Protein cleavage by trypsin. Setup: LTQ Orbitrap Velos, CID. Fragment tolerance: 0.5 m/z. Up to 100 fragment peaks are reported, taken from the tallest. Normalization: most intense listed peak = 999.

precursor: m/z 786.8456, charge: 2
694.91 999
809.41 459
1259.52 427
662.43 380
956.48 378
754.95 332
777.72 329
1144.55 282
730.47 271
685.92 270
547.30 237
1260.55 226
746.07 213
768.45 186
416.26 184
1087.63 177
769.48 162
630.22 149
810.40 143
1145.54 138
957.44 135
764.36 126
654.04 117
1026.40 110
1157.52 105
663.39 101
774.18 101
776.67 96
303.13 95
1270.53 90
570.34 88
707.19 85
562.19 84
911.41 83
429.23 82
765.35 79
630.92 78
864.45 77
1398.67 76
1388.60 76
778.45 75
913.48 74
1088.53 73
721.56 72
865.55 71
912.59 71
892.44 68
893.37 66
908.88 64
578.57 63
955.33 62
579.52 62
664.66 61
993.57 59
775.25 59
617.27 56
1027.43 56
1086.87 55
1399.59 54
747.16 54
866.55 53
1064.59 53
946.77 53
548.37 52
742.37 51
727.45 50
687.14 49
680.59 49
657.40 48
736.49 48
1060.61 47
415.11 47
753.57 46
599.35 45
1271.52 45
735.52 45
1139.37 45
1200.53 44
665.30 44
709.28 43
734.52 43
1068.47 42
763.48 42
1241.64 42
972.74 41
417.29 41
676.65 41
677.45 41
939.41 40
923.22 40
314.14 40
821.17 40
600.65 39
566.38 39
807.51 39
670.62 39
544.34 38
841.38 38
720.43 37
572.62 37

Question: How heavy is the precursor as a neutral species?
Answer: With 1.00728 as the proton mass, (m/z − 1.00728) × 2 = 1571.677 Da.

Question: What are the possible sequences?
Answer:
* LAEDGMM[Oxidation]FDMLQR - almost certain

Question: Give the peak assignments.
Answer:
694.91  y11²⁺
809.41  y6
1259.52  y10
662.43  y5
956.48  y7
777.72  precursor-H2O²⁺
1144.55  y9
730.47  y12²⁺
685.92  y11-H2O²⁺
547.30  y4
1260.55  y10+i
416.26  y3
1087.63  y8
630.22  y10²⁺
810.40  y6+i
1145.54  y9+i
957.44  y7+i
764.36  b7
1026.40  b9
1157.52  b10
663.39  y5+i
303.13  y2
1270.53  b11
911.41  b8
429.23  b4
765.35  b7+i
1398.67  b12
1388.60  y11
1088.53  y8+i
617.27  b6
1027.43  b9+i
1399.59  b12+i
548.37  y4+i
599.35  b6-H2O
1271.52  b11+i
1139.37  b10-H2O
1241.64  y10-H2O
417.29  y3+i
939.41  y7-NH3
314.14  b3

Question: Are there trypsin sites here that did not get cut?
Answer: Count: 0.

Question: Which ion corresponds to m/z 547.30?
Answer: That peak, m/z 547.30, is y4: the last 4 residues (MLQR), charge 1+.